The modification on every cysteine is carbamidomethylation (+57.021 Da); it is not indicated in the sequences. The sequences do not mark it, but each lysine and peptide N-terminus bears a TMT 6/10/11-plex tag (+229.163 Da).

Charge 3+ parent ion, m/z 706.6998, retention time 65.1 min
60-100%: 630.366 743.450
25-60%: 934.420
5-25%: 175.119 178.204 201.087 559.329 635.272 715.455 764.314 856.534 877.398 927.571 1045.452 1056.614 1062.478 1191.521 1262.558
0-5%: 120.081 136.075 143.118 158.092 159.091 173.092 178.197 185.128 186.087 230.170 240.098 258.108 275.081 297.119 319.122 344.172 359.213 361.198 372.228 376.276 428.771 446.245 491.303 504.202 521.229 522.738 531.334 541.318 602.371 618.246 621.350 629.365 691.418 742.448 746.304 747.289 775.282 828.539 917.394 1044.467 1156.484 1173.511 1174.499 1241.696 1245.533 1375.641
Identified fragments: 175.119 y1 | 361.198 y2 | 521.229 y3 | 635.272 y4 | 764.314 y5 | 877.398 y6 | 934.420 y7 | 1062.478 y8 | 1191.521 y9 | 1262.558 y10 | 1375.641 y11 | 359.213 b1 | 446.245 b2 | 559.329 b3 | 630.366 b4 | 743.450 b5 | 856.534 b6 | 927.571 b7 | 1056.614 b8 | 1241.696 b10 | 158.092 y1-NH3 | 344.172 y2-NH3 | 504.202 y3-NH3 | 618.246 y4-NH3 | 746.304 y5-H2O | 747.289 y5-NH3 | 917.394 y7-NH3 | 1044.467 y8-H2O | 1045.452 y8-NH3 | 522.738 y8-H2O++ | 1173.511 y9-H2O | 1174.499 y9-NH3 | 1245.533 y10-NH3 | 541.318 b3-H2O | 531.334 a3 | 602.371 a4 | 715.455 a5 | 828.539 a6 | 173.092 internal AE-CO | 185.128 internal LA | 186.087 internal QG | 201.087 internal AE | 240.098 internal EQ-H2O | 258.108 internal EQ | 275.081 internal NC | 159.091 imm W | 230.170 tag ion
Interpretation: ESLALIAEQGLENCWR, 99%
PTMs: only the fixed ones
Chemical formula: C89[13C]4H149N24[15N]O29S
Calculated monoisotopic mass: 2117.0778 Da
Mass error: -0.1 ppm
Bond coverage: 15 of 15
Protein: Alanine--glyoxylate aminotransferase (Agxt, O35423)
Location: 296-311
Residues whose order the peaks leave open: none

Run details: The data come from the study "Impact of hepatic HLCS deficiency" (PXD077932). The sample analysed here came from Mus musculus. Experimental condition: run type: fraction series; material: liver; genotype: Hlcs floxed; time: 24 h fasted; tmt mix: eGFP-injected control and iCre-injected Hlcs liver knockout; fraction: 2. Protein cleavage by trypsin. MS/MS on Orbitrap Fusion Lumos, fragmentation by HCD.